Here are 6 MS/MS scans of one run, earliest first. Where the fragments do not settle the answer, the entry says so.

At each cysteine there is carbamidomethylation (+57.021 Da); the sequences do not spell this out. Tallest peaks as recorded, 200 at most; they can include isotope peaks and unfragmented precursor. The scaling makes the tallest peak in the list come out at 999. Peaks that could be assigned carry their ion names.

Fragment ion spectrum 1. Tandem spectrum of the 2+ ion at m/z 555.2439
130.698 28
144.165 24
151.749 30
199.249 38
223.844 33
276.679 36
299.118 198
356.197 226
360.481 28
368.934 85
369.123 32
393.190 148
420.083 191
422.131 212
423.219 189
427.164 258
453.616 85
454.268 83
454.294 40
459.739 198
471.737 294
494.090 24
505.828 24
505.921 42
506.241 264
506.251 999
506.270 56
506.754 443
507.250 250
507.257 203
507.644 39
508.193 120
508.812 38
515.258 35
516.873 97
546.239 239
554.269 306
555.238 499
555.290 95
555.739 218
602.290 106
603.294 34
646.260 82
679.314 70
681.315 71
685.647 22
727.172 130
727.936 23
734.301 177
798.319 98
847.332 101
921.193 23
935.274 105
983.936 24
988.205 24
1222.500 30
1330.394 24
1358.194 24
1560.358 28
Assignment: not identified
Observed mass: 1108.473 Da

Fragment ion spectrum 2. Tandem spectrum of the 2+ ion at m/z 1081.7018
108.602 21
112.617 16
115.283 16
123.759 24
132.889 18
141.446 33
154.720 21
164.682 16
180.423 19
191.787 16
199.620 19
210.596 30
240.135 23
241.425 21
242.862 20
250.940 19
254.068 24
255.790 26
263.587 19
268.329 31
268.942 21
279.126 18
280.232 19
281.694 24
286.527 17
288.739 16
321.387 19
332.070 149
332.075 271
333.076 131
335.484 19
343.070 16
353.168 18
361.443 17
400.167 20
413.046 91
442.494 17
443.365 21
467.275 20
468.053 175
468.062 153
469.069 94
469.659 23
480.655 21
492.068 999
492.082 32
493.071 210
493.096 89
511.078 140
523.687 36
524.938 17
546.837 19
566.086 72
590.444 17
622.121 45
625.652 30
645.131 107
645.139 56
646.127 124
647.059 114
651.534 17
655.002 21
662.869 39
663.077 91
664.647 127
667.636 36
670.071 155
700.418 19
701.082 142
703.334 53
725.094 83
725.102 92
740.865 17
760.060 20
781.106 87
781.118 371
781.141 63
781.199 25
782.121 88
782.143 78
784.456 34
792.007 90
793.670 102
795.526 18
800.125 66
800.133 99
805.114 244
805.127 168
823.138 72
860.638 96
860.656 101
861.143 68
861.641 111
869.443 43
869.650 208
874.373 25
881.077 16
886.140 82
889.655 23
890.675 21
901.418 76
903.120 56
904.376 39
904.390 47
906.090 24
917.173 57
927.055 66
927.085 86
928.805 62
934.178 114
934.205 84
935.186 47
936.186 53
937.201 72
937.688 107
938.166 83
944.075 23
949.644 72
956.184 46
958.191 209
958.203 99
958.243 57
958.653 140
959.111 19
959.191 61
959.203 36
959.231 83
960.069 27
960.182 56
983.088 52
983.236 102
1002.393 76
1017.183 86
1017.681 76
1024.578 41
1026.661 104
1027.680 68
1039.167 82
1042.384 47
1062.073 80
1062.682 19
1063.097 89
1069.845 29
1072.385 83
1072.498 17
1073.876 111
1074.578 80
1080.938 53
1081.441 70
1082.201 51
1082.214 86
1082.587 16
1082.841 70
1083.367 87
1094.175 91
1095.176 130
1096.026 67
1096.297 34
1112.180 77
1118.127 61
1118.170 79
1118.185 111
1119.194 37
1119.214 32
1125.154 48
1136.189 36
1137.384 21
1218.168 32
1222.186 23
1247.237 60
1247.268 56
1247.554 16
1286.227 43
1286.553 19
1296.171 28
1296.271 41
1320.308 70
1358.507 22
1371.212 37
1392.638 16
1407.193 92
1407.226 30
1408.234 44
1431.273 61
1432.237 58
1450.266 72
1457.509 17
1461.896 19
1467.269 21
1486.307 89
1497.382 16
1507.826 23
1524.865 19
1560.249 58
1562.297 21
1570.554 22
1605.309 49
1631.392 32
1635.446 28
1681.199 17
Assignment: unknown
Observed mass: 2161.389 Da

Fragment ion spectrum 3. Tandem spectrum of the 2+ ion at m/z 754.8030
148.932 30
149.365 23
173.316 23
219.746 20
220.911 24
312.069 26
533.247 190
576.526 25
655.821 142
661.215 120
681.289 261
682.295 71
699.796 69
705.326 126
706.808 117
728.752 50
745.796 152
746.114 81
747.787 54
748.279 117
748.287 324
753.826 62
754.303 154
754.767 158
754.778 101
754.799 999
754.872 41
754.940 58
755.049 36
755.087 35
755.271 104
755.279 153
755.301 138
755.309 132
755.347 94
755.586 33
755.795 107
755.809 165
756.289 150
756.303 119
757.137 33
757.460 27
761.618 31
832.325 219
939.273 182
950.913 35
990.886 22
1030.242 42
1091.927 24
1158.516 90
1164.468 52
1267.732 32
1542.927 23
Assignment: no peptide assigned
Observed mass: 1507.591 Da

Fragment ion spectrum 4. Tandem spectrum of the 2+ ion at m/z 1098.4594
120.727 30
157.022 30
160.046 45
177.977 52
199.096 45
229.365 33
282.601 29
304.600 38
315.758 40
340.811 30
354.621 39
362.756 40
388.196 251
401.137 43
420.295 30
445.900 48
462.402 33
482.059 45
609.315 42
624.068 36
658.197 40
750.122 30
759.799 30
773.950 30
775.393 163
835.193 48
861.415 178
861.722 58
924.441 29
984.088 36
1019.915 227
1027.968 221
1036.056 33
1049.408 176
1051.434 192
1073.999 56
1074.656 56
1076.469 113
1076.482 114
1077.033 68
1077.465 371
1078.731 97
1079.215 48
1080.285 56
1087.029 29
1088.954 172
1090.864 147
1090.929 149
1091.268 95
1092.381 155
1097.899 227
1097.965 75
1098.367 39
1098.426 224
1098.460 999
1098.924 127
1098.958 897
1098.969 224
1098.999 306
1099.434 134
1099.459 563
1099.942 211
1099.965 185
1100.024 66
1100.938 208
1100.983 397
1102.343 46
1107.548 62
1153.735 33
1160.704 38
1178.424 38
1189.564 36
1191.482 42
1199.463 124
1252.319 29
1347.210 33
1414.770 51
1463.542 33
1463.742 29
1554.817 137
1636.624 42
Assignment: unknown
Observed mass: 2194.904 Da

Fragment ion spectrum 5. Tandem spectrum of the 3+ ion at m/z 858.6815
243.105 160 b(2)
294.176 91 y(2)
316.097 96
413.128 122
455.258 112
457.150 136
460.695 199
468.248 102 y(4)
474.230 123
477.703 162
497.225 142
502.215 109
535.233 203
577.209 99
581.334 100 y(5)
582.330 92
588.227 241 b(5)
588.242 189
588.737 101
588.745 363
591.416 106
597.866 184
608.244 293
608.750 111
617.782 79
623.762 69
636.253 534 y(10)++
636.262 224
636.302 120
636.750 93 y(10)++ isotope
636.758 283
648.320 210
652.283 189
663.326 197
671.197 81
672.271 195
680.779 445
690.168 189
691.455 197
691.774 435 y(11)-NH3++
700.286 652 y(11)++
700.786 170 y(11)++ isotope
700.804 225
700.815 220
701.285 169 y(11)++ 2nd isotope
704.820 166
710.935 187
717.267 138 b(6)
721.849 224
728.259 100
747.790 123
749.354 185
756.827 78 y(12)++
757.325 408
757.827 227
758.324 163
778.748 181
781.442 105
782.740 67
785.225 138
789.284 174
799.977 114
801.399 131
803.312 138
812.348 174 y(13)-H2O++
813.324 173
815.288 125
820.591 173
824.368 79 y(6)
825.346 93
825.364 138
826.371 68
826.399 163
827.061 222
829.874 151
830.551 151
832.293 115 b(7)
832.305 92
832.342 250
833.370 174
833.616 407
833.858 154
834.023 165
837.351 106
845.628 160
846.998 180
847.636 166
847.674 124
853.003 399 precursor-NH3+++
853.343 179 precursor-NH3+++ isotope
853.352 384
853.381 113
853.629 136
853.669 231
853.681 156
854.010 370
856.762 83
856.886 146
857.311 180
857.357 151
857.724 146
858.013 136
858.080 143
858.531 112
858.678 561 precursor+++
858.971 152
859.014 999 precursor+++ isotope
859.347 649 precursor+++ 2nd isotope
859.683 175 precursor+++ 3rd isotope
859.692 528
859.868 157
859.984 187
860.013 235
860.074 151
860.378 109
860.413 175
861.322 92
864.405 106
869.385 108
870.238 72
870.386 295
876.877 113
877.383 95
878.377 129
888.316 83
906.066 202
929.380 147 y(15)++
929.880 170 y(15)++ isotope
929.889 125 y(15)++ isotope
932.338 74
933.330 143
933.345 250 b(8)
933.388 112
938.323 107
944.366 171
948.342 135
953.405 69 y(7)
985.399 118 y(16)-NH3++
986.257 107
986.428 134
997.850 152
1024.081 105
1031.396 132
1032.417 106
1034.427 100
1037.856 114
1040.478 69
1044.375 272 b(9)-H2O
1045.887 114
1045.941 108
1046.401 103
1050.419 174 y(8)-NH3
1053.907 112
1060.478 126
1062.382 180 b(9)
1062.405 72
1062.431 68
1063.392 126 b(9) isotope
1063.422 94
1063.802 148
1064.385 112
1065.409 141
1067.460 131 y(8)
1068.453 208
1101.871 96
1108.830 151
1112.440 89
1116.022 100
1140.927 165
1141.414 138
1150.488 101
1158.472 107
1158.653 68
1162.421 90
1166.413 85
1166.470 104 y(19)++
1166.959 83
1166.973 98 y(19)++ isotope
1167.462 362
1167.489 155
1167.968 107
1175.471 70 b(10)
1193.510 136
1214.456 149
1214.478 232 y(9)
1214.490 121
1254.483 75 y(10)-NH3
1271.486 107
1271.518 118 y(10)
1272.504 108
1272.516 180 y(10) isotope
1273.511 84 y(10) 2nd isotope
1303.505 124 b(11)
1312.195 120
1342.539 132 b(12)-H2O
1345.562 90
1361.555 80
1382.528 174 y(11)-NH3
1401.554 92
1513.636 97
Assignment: NQDETEDTELQGM(ox)NEY(ph)LSSFK, highly likely, 90%
Error: +2.9 ppm | Intensity explained: 28% | Source protein: Chromodomain-helicase-DNA-binding protein 4 (CHD4, Q14839) | Position in protein: 1261-1281 | Observed mass: 2573.023 Da

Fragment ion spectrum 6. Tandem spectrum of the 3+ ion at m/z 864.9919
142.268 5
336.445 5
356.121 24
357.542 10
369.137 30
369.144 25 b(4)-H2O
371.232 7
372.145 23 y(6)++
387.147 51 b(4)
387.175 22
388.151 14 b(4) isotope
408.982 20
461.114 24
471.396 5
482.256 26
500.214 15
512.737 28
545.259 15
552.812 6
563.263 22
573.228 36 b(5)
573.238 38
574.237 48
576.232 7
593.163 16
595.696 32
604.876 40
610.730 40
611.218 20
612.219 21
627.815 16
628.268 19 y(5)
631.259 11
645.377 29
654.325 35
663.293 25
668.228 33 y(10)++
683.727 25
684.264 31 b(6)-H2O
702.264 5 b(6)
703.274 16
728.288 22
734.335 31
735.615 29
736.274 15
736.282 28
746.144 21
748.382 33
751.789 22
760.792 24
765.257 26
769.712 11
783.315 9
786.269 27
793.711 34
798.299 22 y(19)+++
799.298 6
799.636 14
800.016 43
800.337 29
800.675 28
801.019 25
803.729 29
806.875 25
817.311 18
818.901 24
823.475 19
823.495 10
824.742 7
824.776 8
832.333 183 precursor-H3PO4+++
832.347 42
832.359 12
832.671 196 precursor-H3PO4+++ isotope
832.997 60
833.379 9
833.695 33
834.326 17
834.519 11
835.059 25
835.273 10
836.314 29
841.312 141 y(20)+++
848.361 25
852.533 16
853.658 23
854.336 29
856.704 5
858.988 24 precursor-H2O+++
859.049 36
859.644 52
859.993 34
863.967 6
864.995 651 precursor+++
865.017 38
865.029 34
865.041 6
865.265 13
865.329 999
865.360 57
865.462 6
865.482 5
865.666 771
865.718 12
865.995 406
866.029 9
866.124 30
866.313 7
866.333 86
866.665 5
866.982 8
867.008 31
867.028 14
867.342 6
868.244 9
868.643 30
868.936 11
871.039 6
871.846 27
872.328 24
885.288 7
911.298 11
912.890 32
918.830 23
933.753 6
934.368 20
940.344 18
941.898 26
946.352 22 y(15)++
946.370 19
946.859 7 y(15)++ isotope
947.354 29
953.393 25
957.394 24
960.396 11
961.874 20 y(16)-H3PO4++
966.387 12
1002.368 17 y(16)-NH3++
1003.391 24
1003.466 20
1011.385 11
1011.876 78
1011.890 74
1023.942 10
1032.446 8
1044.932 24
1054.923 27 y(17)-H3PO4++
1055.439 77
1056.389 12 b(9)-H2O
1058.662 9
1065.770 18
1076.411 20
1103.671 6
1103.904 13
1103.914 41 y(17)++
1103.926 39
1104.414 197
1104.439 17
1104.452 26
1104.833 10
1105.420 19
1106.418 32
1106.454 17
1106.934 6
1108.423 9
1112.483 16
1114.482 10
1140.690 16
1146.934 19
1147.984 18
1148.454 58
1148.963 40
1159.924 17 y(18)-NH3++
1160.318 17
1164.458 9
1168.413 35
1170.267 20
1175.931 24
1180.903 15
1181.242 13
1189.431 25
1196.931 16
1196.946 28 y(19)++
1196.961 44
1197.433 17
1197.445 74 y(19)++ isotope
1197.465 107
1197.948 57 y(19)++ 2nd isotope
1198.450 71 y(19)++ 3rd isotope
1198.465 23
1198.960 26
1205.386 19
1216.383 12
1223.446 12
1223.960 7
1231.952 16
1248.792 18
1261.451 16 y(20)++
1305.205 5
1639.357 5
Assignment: AEGEWEDQEALDY(ph)FSDKES(ph)GK, more likely than not, 70% or AEGEWEDQEALDYFS(ph)DKES(ph)GK, less likely, 10% or AEGEWEDQEALDY(ph)FS(ph)DKESGK, less likely, 10%
The fragments leave the site open.
Source protein: Bcl-2-associated transcription factor 1 (BCLAF1, Q9NYF8) | Position in protein: 371-391 | Observed mass: 2591.954 Da

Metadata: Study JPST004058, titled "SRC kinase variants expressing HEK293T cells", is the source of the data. The biological material was derived from Homo sapiens. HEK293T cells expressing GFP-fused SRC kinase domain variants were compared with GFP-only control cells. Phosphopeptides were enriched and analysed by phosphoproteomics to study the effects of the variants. Sample conditions: strain: HEK293T; material: cell lysate; extract: TiO2 phosphopeptide enrichment. Proteins were cut into peptides with trypsin.